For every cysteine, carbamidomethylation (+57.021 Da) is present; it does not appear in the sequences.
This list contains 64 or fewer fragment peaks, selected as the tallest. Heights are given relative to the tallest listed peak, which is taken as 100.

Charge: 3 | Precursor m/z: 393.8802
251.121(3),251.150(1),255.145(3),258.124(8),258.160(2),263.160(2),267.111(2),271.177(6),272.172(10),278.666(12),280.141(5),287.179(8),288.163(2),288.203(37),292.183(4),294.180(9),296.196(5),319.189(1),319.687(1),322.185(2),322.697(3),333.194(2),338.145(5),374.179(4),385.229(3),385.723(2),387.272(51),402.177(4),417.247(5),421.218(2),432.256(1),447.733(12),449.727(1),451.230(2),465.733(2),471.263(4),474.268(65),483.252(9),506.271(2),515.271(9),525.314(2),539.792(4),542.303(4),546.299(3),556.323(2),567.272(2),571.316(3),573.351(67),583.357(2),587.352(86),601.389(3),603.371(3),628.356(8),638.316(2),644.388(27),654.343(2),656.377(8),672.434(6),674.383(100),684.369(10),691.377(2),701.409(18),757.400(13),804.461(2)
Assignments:
y2-NH3: 255.15
y2: 272.17
y7++: 447.73
y8++: 483.25
y4: 515.27
y9++: 539.79
y5: 628.36
y6: 757.40
Shortlist:
- TLAHELGWPR | highly likely
Modified residues: none | Chemical formula: C54H82N16O14 | Theoretical neutral mass: 1178.6196 Da | Precursor error: -0.7 ppm | Share of listed intensity explained: 10% | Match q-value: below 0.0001 | Organism: Myxococcus xanthus | Observed mass: 1178.619 Da | Residues the ladder does not order: G7-W8, P9-R10

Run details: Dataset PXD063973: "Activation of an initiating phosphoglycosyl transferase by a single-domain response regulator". Source species: Myxococcus xanthus DK 1622. Sample conditions: strain: DK1622 background; material: cells. Proteins were digested with trypsin. Instrument and fragmentation method: Orbitrap Exploris 480, HCD.